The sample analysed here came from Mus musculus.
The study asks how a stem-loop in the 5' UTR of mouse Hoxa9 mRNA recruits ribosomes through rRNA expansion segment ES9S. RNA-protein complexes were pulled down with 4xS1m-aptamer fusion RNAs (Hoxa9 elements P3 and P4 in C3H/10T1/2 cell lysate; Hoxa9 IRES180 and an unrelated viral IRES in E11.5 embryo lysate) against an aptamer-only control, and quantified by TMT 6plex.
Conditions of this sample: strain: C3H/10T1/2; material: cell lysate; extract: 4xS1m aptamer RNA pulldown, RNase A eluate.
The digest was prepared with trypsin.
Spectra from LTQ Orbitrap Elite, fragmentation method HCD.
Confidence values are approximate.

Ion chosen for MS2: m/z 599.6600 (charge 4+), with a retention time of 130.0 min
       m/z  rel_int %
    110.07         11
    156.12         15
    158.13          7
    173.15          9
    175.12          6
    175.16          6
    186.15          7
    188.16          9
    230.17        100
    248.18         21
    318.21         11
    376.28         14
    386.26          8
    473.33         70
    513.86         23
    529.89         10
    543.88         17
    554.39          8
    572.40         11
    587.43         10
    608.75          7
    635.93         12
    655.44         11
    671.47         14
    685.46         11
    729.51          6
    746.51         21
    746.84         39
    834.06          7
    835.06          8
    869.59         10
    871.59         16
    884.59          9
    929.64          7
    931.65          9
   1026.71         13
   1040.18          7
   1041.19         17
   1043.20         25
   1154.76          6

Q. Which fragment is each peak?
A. 376.28 (y1), 473.33 (y2), 572.40 (y3), 1026.71 (y5), 513.86 (y5^2), 655.44 (y8^2), 834.06 (y9^2), 869.59 (y10^2), 587.43 (b1), 729.51 (b3), 543.88 (b4^2), 635.93 (b6^2), 685.46 (b7^2), 608.75 (b9^3), 554.39 (y3-H2O), 230.17 (cleaved tag)

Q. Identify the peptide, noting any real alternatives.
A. [TMT6plex]-K[TMT6plex]AAK[TMT6plex]PSVPK[TMT6plex]VPK[TMT6plex]
Probability: 99%
Next best: none found

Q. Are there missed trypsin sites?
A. 2 missed, following K1 and K9.

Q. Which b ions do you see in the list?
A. b1, b3, b4, b6, b7 and b9.

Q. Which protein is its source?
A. H1.10 linker histone (H1f10, A0A991ENW0), residues 225 to 236.